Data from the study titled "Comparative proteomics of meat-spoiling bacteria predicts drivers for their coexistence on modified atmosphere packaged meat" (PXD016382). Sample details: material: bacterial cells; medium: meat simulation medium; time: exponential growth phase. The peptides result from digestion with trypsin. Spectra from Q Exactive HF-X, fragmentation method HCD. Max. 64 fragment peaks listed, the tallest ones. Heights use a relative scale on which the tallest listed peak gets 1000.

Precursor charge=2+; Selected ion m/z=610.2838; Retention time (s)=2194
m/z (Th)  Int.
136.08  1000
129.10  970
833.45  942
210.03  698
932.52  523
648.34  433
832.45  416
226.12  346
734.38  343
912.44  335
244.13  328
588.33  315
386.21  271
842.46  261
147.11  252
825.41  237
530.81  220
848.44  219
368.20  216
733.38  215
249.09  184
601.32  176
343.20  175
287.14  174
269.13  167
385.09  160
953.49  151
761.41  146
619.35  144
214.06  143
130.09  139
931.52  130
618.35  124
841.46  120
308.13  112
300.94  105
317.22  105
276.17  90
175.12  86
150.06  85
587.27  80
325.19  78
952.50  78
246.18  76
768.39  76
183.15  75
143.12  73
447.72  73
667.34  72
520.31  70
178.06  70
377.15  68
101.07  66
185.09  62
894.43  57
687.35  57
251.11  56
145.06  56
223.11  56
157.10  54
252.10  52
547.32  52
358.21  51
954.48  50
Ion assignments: imm. Y (136.08); y8 (912.44); y7 (825.41); y8-CH4SO (848.44); y7-CH4SO (761.41); b3 (308.13); y2 (276.17); y1 (175.12); y6 (768.39); y8-H2O 2+ (447.72); y5 (667.34); y4 (520.31); b4-H2O (377.15); y8-H2O (894.43); b2 (145.06)
First choice: SGYSGTM(ox)MLTR, probability 0.80 / SGYSGTMM(ox)LTR, probability 0.20
The doubt is over which residue is modified.
Neutral mass: 1218.553 Da